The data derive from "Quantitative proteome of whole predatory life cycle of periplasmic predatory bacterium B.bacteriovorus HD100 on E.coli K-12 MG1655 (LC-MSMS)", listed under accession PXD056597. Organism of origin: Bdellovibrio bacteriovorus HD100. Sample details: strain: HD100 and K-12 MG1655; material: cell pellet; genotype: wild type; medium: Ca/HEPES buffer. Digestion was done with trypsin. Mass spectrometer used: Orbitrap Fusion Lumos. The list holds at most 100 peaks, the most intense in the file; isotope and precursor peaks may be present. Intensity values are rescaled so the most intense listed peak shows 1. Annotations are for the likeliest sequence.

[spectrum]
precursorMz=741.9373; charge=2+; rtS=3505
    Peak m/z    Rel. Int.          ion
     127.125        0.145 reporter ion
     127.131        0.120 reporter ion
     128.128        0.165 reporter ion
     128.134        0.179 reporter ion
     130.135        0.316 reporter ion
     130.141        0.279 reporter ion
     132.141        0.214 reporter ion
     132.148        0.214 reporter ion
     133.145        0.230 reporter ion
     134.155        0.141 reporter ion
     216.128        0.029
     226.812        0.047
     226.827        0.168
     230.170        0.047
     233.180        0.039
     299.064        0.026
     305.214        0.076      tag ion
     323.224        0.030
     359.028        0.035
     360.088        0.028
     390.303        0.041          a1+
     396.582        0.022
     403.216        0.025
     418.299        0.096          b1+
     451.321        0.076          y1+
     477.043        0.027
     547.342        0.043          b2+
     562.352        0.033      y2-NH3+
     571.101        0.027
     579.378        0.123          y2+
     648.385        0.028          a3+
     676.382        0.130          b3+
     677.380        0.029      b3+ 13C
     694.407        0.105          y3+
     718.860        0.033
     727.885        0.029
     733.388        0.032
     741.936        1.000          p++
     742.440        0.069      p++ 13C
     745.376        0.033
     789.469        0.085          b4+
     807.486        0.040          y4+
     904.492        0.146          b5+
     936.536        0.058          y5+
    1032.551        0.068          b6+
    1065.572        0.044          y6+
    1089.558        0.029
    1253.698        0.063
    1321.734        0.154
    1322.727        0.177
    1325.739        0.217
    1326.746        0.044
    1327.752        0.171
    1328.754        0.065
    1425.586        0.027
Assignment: (tmtpro)-LEEIDQK(tmtpro)
Confidence in the match: 99%
Also possible: n/a
Modifications: a TMTpro tag on the N-terminus and a TMTpro tag on K7
Mass error: +0.9 ppm
Explained intensity: 73%
Protein: Ribosomal RNA large subunit methyltransferase E (rlmE, Q6MN40)
Taxon: Bdellovibrio bacteriovorus
Measured neutral mass: 1481.860 Da